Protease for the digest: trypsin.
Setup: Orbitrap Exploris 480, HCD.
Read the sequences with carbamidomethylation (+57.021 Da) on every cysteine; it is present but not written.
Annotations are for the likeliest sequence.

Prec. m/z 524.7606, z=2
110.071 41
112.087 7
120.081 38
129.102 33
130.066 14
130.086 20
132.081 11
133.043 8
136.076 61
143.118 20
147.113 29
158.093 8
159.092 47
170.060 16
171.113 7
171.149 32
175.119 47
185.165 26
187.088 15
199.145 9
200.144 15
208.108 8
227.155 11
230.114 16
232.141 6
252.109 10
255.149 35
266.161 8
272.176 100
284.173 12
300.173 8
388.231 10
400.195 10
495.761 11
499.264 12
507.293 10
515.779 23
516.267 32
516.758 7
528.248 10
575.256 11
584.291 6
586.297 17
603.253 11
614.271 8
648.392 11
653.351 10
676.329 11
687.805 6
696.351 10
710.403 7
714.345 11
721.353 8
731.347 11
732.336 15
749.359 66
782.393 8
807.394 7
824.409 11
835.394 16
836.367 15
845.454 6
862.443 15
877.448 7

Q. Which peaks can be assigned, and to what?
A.
a2+ 272.176
y6+ 749.359
Y immonium 136.076
W immonium 159.092
H immonium 110.071
y1-H2O+ 129.102
y1+ 147.113
y1-NH3+ 130.086
y5+ 586.297
y7+ 862.443
y6-NH3+ 732.336
y2+ 284.173
y4+ 499.264
y6-H2O+ 731.347
b2+ 300.173
y2-H2O+ 266.161

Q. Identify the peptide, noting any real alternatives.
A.
#1 WIYSTNHK, fairly high